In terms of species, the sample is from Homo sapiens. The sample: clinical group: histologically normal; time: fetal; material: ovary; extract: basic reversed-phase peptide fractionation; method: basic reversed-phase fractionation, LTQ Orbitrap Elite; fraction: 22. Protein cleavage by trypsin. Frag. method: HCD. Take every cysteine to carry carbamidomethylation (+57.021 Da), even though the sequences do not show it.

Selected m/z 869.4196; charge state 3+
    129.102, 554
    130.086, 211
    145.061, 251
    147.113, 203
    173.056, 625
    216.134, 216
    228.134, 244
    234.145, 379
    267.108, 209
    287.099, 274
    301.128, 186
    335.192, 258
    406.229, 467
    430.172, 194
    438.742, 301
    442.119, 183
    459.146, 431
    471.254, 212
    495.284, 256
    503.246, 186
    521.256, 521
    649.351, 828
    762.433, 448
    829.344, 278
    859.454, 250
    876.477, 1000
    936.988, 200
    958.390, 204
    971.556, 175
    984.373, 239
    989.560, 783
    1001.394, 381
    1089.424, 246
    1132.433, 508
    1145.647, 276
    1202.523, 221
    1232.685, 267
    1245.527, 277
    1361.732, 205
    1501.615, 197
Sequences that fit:
- (carb)-EGNDLYHEMIESGVINLKDATSK (0.99)
Mods: carbamylation on the N-terminus
Formula: C110H176N30O41S
Calculated mass: 2605.2330 Da
Intensity explained: 90%
Backbone bonds with an ion: 16 of 22
Source protein: ATP synthase F(1) complex subunit beta, mitochondrial (ATP5F1B, P06576)
Protein positions: 242-264
Precursor neutral mass: 2605.237 Da
Order taken from the database: G2-D4, L5-E8, G13-V14
Interpreted peaks:
y1	147.113
y2	234.145
y3	335.192
y4	406.229
y5	521.256
y6	649.351
y7	762.433
y8	876.477
y8^2+	438.742
y9	989.560
y9^2+	495.284
y11	1145.647
y12	1232.685
y13	1361.732
b1	173.056
b4	459.146
b8	1001.394
b9	1132.433
b10	1245.527
y1-18	129.102
y1-17	130.086
y2-18	216.134
y5-18	503.246
y8-17	859.454
y9-18	971.556
b4-17	442.119
b8-17	984.373
a1	145.061
IN internal	228.134
HE internal	267.108
GND internal	287.099
YH internal	301.128
YHE internal	430.172
NLKD internal	471.254